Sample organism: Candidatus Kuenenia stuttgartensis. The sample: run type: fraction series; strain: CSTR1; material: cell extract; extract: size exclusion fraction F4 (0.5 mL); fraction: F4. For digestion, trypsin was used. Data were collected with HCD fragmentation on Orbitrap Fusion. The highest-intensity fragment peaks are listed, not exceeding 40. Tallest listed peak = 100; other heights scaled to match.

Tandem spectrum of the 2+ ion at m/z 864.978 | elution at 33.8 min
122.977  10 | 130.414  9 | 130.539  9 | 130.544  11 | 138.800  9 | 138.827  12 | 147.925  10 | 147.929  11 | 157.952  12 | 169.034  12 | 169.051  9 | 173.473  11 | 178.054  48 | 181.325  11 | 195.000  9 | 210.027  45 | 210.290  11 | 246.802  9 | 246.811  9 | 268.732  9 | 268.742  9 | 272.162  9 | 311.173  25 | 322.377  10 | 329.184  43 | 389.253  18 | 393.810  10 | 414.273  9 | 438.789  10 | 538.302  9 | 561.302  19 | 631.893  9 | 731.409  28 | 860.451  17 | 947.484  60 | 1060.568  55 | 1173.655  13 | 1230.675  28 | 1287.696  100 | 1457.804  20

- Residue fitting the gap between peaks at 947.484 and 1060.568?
  That is a gap of 113.084, so it matches leucine or isoleucine (L/I) (residue mass 113.084).

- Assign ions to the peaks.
  y(3) +TLR	389.253
y(5) +GD	561.302
y(7) +GI	731.409
y(8) +E	860.451
y(9) +S	947.484
y(10) +L	1060.568
y(11) +L	1173.655
y(12) +G	1230.675
y(13) +G	1287.696
y(15) +GI	1457.804
b(3) +SAI	272.162
b(4) +G	329.184
b(4)-H2O	311.173
b(7)-H2O	538.302

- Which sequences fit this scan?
  SAIGIGGLLSEGIGDTLR, probability 99%

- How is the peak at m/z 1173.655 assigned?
  The signal at m/z 1173.655 is annotated y(11): the last 11 residues (LLSEGIGDTLR), charge 1+.

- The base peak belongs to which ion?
  m/z 1287.696 is identified as y(13), representing the last 13 residues (GGLLSEGIGDTLR), charge 1+.

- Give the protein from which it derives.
  4-hydroxy-3-methylbut-2-en-1-yl diphosphate synthase (flavodoxin) (AarC, Q1PZ18, Kuenenia stuttgartiensis), residues 212 to 229; the same sequence is also encoded elsewhere (other genes: 1).

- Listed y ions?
  y3, y5, y7, y8, y9, y10, y11, y12, y13 and y15.